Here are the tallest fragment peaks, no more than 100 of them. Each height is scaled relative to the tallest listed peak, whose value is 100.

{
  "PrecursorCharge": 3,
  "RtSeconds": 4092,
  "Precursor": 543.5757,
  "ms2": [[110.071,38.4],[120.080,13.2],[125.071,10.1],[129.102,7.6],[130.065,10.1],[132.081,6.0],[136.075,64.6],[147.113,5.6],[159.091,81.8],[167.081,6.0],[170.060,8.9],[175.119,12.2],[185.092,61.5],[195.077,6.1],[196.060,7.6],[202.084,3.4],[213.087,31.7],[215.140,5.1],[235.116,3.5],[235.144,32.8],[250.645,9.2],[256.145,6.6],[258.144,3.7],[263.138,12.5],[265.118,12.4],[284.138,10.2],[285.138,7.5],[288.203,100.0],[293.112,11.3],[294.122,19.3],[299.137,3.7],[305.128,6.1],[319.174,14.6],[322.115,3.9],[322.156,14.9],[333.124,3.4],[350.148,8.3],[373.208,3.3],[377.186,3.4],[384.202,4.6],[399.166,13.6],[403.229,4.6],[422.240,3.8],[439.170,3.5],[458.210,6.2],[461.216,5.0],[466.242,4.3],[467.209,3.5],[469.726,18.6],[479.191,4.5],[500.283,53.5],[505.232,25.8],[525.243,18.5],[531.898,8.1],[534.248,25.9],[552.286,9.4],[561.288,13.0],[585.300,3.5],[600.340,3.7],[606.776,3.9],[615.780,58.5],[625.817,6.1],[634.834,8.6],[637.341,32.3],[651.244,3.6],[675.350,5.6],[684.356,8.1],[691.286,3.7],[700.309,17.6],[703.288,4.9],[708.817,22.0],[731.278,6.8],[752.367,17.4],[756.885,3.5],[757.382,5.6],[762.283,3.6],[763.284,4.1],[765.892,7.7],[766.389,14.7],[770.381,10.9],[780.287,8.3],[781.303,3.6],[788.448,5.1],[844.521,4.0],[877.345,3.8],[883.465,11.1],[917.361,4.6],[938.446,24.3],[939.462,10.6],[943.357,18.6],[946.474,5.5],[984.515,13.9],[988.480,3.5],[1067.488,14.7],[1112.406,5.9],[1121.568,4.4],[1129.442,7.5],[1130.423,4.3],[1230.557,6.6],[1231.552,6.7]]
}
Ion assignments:
m/z 175.119: y1
m/z 288.203: y2
m/z 403.229: y3
m/z 500.283: y4
m/z 250.645: y4^2
m/z 637.341: y5
m/z 319.174: y5^2
m/z 752.367: y6
m/z 938.446: y7
m/z 469.726: y7^2
m/z 1067.488: y8
m/z 534.248: y8^2
m/z 1230.557: y9
m/z 615.780: y9^2
m/z 708.817: y10^2
m/z 505.232: y11^3
m/z 213.087: b2
m/z 399.166: b3
m/z 877.345: b6
m/z 1129.442: b8
m/z 461.216: y7-17^2
m/z 525.243: y8-18^2
m/z 606.776: y9-18^2
m/z 700.309: y10-17^2
m/z 195.077: b2-18
m/z 185.092: a2
m/z 256.145: PW-28 internal
m/z 265.118: YE-28 internal
m/z 284.138: PW internal
m/z 293.112: YE internal
m/z 322.156: WY-28 internal
m/z 350.148: WY internal
m/z 439.170: WDH internal
m/z 479.191: WYE internal
m/z 110.071: Imm-H
m/z 136.075: Imm-Y
m/z 159.091: Imm-W
m/z 1231.552: y9+i
Interpretation: DPWYEWDHPDLR
Probability correct: 99%
Alternative assignments: none found
PTMs: none
Chemical formula: C76H97N19O22
Theoretical neutral mass: 1627.7056 Da
Mass error: -0.2 ppm
Matched intensity: 66%
Cleavages seen: 11 of 11
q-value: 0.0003
Neutral mass: 1627.705 Da
Stretches of unproven order: none

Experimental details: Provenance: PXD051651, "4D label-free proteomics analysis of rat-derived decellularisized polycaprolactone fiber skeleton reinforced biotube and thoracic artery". Sample organism: Rattus norvegicus. Sample conditions: material: decellularized polycaprolactone fiber reinforced biotube. The protein sample was treated with trypsin for digestion. Mass spectrometer: Orbitrap Fusion. Fragmentation method: HCD.